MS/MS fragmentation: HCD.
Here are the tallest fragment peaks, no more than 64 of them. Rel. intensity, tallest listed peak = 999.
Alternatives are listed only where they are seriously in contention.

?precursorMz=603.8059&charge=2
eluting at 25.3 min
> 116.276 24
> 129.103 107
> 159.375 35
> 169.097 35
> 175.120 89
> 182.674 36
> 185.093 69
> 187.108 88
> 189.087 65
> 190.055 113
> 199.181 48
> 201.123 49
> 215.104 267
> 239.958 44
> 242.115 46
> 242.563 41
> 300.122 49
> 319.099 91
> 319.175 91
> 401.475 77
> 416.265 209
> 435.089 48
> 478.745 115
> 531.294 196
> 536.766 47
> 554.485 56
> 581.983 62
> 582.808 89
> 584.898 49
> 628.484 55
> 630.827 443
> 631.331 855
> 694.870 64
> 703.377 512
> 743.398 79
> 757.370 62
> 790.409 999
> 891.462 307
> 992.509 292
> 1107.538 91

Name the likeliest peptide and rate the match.
VDTTSATDIQR (near certain)

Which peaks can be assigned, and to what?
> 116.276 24 [?]
> 129.103 107 [?]
> 159.375 35 [?]
> 169.097 35 [?]
> 175.120 89 [y(1)]
> 182.674 36 [?]
> 185.093 69 [?]
> 187.108 88 [a(2)]
> 189.087 65 [internal-TS]
> 190.055 113 [?]
> 199.181 48 [?]
> 201.123 49 [?]
> 215.104 267 [b(2)]
> 239.958 44 [?]
> 242.115 46 [?]
> 242.563 41 [?]
> 300.122 49 [?]
> 319.099 91 [?]
> 319.175 91 [?]
> 401.475 77 [?]
> 416.265 209 [y(3)]
> 435.089 48 [?]
> 478.745 115 [?]
> 531.294 196 [y(4)]
> 536.766 47 [?]
> 554.485 56 [?]
> 581.983 62 [?]
> 582.808 89 [?]
> 584.898 49 [?]
> 628.484 55 [?]
> 630.827 443 [?]
> 631.331 855 [?]
> 694.870 64 [?]
> 703.377 512 [y(6)]
> 743.398 79 [?]
> 757.370 62 [?]
> 790.409 999 [y(7)]
> 891.462 307 [y(8)]
> 992.509 292 [y(9)]
> 1107.538 91 [y(10)]

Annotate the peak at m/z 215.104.
The ion b(2) accounts for m/z 215.104: the first 2 residues (VD), charge 1+.

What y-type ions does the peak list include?
y1, y3, y4, y6, y7, y8, y9 and y10.

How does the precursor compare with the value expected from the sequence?
The m/z should be 603.8017 in theory, so the error is +7.0 ppm.